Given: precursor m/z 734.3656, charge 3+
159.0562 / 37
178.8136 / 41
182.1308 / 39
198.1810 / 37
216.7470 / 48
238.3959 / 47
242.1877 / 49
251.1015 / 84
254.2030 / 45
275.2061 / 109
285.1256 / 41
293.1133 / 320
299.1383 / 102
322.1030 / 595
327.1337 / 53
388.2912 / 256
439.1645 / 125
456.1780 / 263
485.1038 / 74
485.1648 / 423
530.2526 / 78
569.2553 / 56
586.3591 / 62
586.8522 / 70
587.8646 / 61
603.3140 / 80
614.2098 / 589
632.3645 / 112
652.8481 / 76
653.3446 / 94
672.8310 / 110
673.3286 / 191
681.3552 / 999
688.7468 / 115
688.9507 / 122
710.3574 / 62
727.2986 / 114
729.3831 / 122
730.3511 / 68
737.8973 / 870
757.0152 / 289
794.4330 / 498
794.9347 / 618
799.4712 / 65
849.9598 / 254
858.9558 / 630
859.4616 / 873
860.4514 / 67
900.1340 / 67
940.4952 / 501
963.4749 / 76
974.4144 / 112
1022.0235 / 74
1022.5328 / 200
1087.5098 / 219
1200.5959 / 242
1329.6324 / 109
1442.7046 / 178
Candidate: [Carbamyl]-DYYEILGVSRGASDEDLKK (high, 99%)
Mods: carbamylation on the N-terminus
Molecular formula: C95H149N25O35
Mass error: +4.6 ppm
Matched intensity: 74%
Bonds covered: 11 of 18
Protein match: DnaJ homolog subfamily B member 12 (DNAJB12, Q9NXW2)
Observed mass: 2200.075 Da
What each peak is: LK internal at 242.1877 | y2 at 275.2061 | YE internal at 293.1133 | YY-CO internal at 299.1383 | b2 at 322.1030 | YY internal at 327.1337 | y3 at 388.2912 | YYE internal at 456.1780 | b3 at 485.1648 | y11 2+ at 603.3140 | b4 at 614.2098 | y5 at 632.3645 | y12 2+ at 652.8481 | y12 2+ 13C at 653.3446 | y13-NH3 2+ at 672.8310 | y13 2+ at 681.3552 | b5 at 727.2986 | y6-H2O at 729.3831 | y6-NH3 at 730.3511 | y14 2+ at 737.8973 | y15 2+ at 794.4330 | y15 2+ 13C at 794.9347 | y16-H2O 2+ at 849.9598 | y16 2+ at 858.9558 | y16 2+ 13C at 859.4616 | y17 2+ at 940.4952 | y18 2+ at 1022.0235

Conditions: Sampled organism(s): Homo sapiens. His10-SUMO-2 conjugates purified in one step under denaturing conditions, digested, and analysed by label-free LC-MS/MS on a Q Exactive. Sample conditions: strain: U2OS; extract: His10-SUMO-2 conjugate purification (denaturing). The proteins had been digested by trypsin. MS2 fragmentation method: HCD.